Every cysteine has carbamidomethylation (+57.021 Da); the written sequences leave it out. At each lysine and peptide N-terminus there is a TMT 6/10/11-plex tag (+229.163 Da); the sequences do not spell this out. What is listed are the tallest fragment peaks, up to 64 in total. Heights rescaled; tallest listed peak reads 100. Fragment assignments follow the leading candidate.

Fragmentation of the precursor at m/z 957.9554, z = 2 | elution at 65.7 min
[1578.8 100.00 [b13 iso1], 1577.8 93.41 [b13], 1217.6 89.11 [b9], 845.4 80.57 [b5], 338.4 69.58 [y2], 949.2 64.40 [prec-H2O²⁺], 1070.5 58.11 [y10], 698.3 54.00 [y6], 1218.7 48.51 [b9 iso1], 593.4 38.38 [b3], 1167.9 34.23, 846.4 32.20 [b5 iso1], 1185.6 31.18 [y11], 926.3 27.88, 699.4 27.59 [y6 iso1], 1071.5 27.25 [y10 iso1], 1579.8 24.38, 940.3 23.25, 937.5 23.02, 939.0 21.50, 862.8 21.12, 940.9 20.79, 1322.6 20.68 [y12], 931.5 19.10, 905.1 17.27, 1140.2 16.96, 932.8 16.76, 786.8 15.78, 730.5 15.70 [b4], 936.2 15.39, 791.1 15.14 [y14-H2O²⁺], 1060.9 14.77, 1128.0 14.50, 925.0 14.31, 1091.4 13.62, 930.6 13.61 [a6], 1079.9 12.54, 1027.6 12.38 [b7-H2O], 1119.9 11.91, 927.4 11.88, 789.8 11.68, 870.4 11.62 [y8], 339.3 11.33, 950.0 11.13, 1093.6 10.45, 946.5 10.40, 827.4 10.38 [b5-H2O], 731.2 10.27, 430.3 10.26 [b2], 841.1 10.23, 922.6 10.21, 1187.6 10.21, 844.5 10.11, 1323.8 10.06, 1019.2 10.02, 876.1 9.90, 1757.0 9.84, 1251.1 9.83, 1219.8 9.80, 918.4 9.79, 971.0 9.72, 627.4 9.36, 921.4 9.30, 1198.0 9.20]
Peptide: SLYHDISGDTSGDYR
Confidence: 0.99
Mods: only the fixed ones; Formula: C79[13C]4H124N21[15N]O30; Mass error: +0.2 ppm; Bonds covered: 7 of 14; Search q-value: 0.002; Residues whose order the peaks leave open: S1-L2, I6-S7, G8-D9, T10-D13, Y14-R15

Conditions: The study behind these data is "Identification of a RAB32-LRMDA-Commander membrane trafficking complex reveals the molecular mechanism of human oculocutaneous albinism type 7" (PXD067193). The sample originates from Homo sapiens. Conditions of this sample: material: GFP-trap pulldown from cultured cells; treatment: GFP-trap pull-down; method: TMT 10plex, high-pH fractionated, SPS-MS3, Proteome Discoverer result file. Proteins were proteolysed with trypsin. Fragmentation used: CID. Fragments were measured at unit resolution, so match them within 0.5 m/z.